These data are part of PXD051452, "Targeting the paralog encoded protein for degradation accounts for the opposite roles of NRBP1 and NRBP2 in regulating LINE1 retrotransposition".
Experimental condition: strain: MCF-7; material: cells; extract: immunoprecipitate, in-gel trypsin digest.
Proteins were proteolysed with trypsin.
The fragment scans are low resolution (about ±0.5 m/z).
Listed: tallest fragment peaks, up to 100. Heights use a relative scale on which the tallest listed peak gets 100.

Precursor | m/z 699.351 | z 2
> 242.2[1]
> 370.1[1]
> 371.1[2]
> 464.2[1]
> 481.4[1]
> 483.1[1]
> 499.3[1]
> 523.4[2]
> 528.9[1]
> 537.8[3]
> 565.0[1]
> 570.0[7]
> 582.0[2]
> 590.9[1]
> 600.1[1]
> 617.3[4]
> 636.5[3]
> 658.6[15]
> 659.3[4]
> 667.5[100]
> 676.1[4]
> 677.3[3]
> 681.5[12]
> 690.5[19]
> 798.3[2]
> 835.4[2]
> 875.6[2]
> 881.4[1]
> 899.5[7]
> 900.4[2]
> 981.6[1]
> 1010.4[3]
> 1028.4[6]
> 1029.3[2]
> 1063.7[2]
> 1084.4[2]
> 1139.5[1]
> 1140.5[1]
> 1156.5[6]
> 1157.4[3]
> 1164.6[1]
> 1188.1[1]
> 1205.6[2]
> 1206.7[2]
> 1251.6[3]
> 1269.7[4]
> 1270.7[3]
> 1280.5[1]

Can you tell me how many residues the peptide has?
The peptide has 12 residues.

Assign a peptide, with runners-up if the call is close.
- KLQETQM[Oxidation]STTSK, 0.99

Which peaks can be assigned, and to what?
- 690.5: parent-18^2
- 570.0: y10-18^2
- 899.5: y8
- 1028.4: y9
- 1156.5: y10
- 1269.7: y11
- 1157.4: y10 isotope
- 1270.7: y11 isotope
- 1010.4: y9-18
- 900.4: y8 isotope
- 523.4: y5
- 798.3: y7
- 1063.7: b9
- 1029.3: y9 isotope

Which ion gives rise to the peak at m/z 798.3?
Ion: y7. m/z: 798.3. Corresponds to the last 7 residues (QMSTTSK), charge 1+.

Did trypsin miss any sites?
Yes, 1: after K1.

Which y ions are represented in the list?
y5, y7, y8, y9, y10 and y11.

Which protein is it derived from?
Homeobox protein cut-like 1 (CUX1, P39880), residues 178 to 189.